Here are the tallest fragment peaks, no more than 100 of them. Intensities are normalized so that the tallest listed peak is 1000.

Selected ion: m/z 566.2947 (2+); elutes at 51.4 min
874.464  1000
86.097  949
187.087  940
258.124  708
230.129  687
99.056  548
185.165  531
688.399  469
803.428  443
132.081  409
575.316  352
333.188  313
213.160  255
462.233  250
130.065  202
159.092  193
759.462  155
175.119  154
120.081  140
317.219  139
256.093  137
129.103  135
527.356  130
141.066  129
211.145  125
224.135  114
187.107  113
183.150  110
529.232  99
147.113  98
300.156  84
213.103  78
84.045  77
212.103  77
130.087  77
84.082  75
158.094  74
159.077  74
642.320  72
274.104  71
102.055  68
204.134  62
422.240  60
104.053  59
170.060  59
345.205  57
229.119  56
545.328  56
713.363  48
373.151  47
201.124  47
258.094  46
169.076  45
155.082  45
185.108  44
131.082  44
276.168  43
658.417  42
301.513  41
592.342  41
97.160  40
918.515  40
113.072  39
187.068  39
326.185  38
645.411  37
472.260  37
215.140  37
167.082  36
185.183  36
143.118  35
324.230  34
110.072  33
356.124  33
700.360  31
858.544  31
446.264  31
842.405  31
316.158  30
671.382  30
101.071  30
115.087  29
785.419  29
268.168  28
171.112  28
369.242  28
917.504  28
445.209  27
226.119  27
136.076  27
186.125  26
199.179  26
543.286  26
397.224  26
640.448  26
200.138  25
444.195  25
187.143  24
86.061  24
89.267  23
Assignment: AWADLLEGTR, probability 99%
Elemental formula: C50H78N14O16; Mass error: +2.5 ppm; Bonds covered: 8 of 9; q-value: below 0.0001; Precursor neutral mass: 1130.575 Da; Stretches of unproven order: A1-W2
Fragment matches: 175.119: y(1), 276.168: y(2), 333.188: y(3), 462.233: y(4), 575.316: y(5), 688.399: y(6), 803.428: y(7), 874.464: y(8), 258.124: b(2), 158.094: y(1)-17, 445.209: y(4)-17, 785.419: y(7)-18, 230.129: a(2), 131.082: GT-28 internal, 141.066: GT-18 internal, 159.077: GT internal, 201.124: DL-28 internal, 229.119: DL internal, 300.156: ADL internal, 373.151: WAD internal, 84.045: imm. E-18, 86.097: imm. L/I, 102.055: imm. E, 159.092: imm. W

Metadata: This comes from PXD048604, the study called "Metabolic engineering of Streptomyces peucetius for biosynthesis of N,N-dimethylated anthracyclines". Taxonomy: Streptomyces peucetius subsp. caesius. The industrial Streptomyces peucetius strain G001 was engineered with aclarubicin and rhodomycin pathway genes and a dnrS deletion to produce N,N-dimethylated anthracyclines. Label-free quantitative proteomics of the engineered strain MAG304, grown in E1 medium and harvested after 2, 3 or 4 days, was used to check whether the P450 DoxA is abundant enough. Peptides were generated by digestion with trypsin. The instrument in this experiment was Q Exactive HF; ions were fragmented by HCD.